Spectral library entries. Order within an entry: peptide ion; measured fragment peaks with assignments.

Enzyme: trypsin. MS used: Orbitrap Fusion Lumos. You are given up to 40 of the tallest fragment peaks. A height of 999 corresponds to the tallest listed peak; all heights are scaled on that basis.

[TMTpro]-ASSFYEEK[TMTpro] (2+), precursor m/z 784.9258
222.157 63
226.809 205
226.826 999
229.405 53
230.170 308
243.436 69
305.214 181 whole tag
348.257 114 a1
376.250 237 b1
406.837 56
451.320 320 y1
463.283 110 b2
477.103 55
508.338 75
548.373 98
550.315 150 b3
580.363 220 y2
669.388 84 a4
697.385 166 b4
709.404 184 y3
745.461 88
775.917 116 precursor-H2O²⁺
860.446 196 b5
872.472 181 y4
942.231 60
989.488 222 b6
1106.563 80 y6
1118.531 227 b7
1136.533 81
1156.117 75
1193.597 133 y7
1264.646 91
1339.681 139
1407.710 211
1409.705 120
1411.718 685
1413.730 654
Confidence: 99%

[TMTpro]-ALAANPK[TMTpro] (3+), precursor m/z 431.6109
141.066 25
186.087 46 AN internal
226.822 36
230.170 70
274.189 22
274.690 550 y2²⁺
279.682 38
280.689 15
293.679 35
305.214 105 whole tag
314.684 356
348.256 68 a1
350.202 23
375.248 18
376.251 434 b1
388.287 72
394.253 15
450.317 30
451.319 581 y1
461.340 57 a2
488.332 31
489.335 742 b2
532.377 77 a3
547.370 31
548.372 801 y2
559.369 46
560.372 999 b3
603.418 39 a4
630.408 18
631.409 421 b4
645.388 15 y3-NH3
648.435 58
662.416 17 y3
673.383 73
700.432 23
702.428 17
706.446 15
708.445 11
717.455 20 a5
745.451 90 b5
Confidence: 99%

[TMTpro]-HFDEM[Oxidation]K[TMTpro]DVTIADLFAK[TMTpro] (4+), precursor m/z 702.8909
120.081 203 imm(F)
226.827 175
230.170 82
284.139 84
352.688 217 b3²⁺
386.698 113
388.287 72
417.209 122 b4²⁺
430.215 93
430.717 95
442.273 150 b1
451.320 741 y1
471.588 186 b6³⁺
488.597 290
490.726 116 b5²⁺
509.930 999 b7³⁺
516.740 430
522.357 842 y2
533.621 364
542.953 410 b8³⁺
570.632 817
573.282 277
576.635 399 b9³⁺
614.331 70 b10³⁺
630.325 91
635.333 84
669.426 485 y3
676.350 232 b12³⁺
732.393 126
750.485 71
764.392 140 b7²⁺
782.506 110 y4
813.926 117 b8²⁺
823.446 88
847.535 367
848.537 462
864.450 85 b9²⁺
897.534 98 y5
982.025 190
1014.024 277 b12²⁺
Confidence: 99%

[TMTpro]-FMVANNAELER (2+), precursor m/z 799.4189
175.119 92 y1
226.811 34
226.826 185
230.169 56
262.150 25
305.214 40 whole tag
399.725 26
417.245 75 y3
424.289 59 a1
451.319 24
452.283 110 b1
491.261 57
526.776 32
583.323 75 b2
682.392 107 b3
698.382 49
714.339 27 y6-NH3
753.428 56 b4
790.911 51 precursor-NH3²⁺
793.768 21
845.407 39 y7
867.467 36 b5
916.445 92 y8
981.507 36 b6
1015.515 82 y9
1052.547 37 b7
1118.096 24
1120.106 54
1121.106 95
1146.555 131 y10
1181.590 53 b8
1293.622 41
1368.662 86
1425.688 79
1436.692 334
1440.708 154
1442.711 444
1443.711 999
1471.712 63
1598.892 22
Confidence: 99%

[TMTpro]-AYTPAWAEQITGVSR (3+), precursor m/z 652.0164
159.091 669 imm(W)
169.097 43 PA internal
175.118 62 y1
201.086 59 AE internal
226.816 54
245.124 61 y2-NH3
258.123 62 AW internal
262.150 105 y2
329.144 44 AEQ internal
355.176 83 PAW internal
360.206 61
369.210 44
371.713 54 y7-H2O²⁺
376.251 174 b1
404.729 49
418.240 256 y4
497.768 91
519.287 549 y5
533.287 68
539.314 262 b2
596.330 79
612.366 58 a3
622.351 233 b3-H2O
632.371 378 y6
639.359 96
640.361 788 b3
743.404 99 y7-NH3
760.429 358 y7
780.457 123 a5
807.448 128
808.450 999 b5
871.460 80 y8-H2O
889.471 498 y8
936.508 55
960.508 456 y9
966.533 58 a6
994.530 93 b6
1065.567 49 b7
1146.587 178 y10
1217.622 56 y11
Confidence: 99%

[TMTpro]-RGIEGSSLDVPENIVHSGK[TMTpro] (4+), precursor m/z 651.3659
110.071 191 imm(H)
199.107 24 PE-CO internal
225.098 33 HS internal
226.822 94
227.102 80 PE internal
230.170 33
237.134 34 VH internal
313.150 43
341.145 298 PEN internal
353.067 55
357.714 116 y4-H2O²⁺
366.719 249 y4²⁺
380.735 41 b4²⁺
416.254 37 y5²⁺
426.233 41
451.320 52 y1
454.229 67 PENI internal
496.278 52 b7²⁺
508.341 279 y2
552.820 43 b8²⁺
577.311 25
578.312 25
595.373 528 y3
610.333 999 b9²⁺
659.867 650 b10²⁺
708.392 35 b11²⁺
714.421 45 y4-H2O
732.432 375 y4
758.917 31
772.914 260 b12²⁺
816.442 113
829.936 475 b13²⁺
831.505 86 y5
886.479 134 b14²⁺
936.012 59 b15²⁺
1064.540 35
1065.539 37
1130.608 29
1219.659 195 b9
1318.727 157 b10
Confidence: 99%